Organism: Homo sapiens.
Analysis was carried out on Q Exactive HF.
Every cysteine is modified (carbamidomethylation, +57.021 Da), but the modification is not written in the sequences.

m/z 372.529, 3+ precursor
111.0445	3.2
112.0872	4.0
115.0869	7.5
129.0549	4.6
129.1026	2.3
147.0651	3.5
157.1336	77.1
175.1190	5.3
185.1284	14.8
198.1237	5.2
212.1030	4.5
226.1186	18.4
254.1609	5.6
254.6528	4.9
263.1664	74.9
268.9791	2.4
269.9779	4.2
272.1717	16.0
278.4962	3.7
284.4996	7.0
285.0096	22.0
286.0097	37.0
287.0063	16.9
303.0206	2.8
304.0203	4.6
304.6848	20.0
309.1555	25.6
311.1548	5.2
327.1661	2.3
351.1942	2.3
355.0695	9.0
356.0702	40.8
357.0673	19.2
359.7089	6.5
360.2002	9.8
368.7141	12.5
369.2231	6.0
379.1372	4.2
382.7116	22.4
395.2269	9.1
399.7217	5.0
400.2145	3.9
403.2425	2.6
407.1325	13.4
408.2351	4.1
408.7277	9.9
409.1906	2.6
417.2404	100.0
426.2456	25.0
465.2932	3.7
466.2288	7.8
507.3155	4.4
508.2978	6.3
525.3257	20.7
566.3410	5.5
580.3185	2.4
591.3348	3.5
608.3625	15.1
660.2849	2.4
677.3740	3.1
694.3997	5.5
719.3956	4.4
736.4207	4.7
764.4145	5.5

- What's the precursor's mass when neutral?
  Neutral mass: 1114.565 Da; formula: (m/z − 1.00728) × 3.

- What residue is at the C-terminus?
  Arginine [R].

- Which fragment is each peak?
  y1 +R 175.1190, y2 +P 272.1717, y4 +PR 525.3257, y4 2+ 263.1664, y7 2+ +PQT(ph) 466.2288, y7 3+ 311.1548, b2 +AL 185.1284, y2-H2O 254.1609, y4-H2O 507.3155, y4-NH3 508.2978, y4-NH3 2+ 254.6528, y5-H3PO4 608.3625, y5-H3PO4 2+ 304.6848, y6-H3PO4 736.4207, y6-H3PO4 2+ 368.7141, y6-NH3 2+ 409.1906, y7-H3PO4 2+ 417.2404, a2 157.1336, int. PQ-CO 198.1237, int. PQ 226.1186, int. PQT(ph) 407.1325, int. PQT(ph)PR 660.2849, R-NH3 immonium 112.0872

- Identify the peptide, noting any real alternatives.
  #1 ALPQT(ph)PRPR [99%]